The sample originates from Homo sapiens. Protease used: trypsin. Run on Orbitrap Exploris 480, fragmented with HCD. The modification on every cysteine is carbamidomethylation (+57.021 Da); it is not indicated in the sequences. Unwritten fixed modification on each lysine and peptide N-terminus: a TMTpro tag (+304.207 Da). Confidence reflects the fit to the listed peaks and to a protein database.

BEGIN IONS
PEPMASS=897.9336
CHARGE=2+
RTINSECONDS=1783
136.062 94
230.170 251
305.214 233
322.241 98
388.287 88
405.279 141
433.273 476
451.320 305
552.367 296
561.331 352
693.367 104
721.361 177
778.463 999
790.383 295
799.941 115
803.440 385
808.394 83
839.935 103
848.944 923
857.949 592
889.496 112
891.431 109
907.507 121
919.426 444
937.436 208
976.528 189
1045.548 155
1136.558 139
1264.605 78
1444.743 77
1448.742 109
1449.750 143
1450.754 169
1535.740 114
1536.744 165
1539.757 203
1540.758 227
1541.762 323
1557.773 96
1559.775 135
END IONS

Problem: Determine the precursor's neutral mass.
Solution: 1793.853 Da, from (m/z − 1.00728) × 2.

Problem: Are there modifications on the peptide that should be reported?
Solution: Yes. The peptide carries the following: phosphorylation on S4.

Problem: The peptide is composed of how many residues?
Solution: 9 residues long.

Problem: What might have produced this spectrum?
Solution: {"QQCS[Phospho]EPETK": "99%"}

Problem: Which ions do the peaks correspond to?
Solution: y1+ +K 451.320, y2+ +T 552.367, y4+ +PE 778.463, y5+ +E 907.507, b1+ +Q 433.273, b2+ +Q 561.331, b3+ +C 721.361, y5-H2O+ 889.496, y6-H3PO4+ 976.528, y7-H3PO4+ 1136.558, y8-H3PO4+ 1264.605, b4-H3PO4+ 790.383, b5-H3PO4+ 919.426, a1+ 405.279, a3+ 693.367, parent-H3PO4++ 848.944, tag ion 305.214